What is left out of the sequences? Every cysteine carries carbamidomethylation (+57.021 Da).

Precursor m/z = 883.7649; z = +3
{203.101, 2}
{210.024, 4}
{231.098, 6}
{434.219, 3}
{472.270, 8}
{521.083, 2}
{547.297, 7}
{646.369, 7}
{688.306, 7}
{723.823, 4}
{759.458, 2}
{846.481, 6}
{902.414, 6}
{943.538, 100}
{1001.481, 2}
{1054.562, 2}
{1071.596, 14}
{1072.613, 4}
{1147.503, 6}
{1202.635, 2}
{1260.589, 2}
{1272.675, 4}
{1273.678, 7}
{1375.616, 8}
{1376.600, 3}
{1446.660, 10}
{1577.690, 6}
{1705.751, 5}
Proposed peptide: TEAESRVEMNLDAMQPSLVLMQR isolated at M+1
Reliability: probable
Modifications: none
Elemental formula: C109H186N32O38S3
Intensity explained: 92%
Neutral mass: 2648.273 Da (M+1 peak)
Ions assigned: 203.101 (a2) | 231.098 (b2) | 434.219 (y3) | 472.270 (y8++) | 547.297 (y4) | 646.369 (y5) | 688.306 (b12++) | 723.823 (b13++) | 759.458 (y6) | 846.481 (y7) | 902.414 (b8) | 943.538 (y8) | 1054.562 (y9-NH3) | 1071.596 (y9) | 1147.503 (b10) | 1202.635 (y10) | 1260.589 (b11) | 1273.678 (y11) | 1375.616 (b12) | 1446.660 (b13) | 1577.690 (b14) | 1705.751 (b15)

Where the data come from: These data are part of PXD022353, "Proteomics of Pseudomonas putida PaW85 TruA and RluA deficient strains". The biological material was derived from Pseudomonas putida KT2440. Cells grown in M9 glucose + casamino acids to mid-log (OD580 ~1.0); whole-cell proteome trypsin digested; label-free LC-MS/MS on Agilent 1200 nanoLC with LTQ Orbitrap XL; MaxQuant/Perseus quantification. Experimental condition: strain: PaW85 (KT2440 isogenic); material: whole cells; genotype: wild type; medium: M9 glucose + casamino acids; time: mid-log phase. The digest was prepared with trypsin. Note that the instrument was LTQ Orbitrap XL.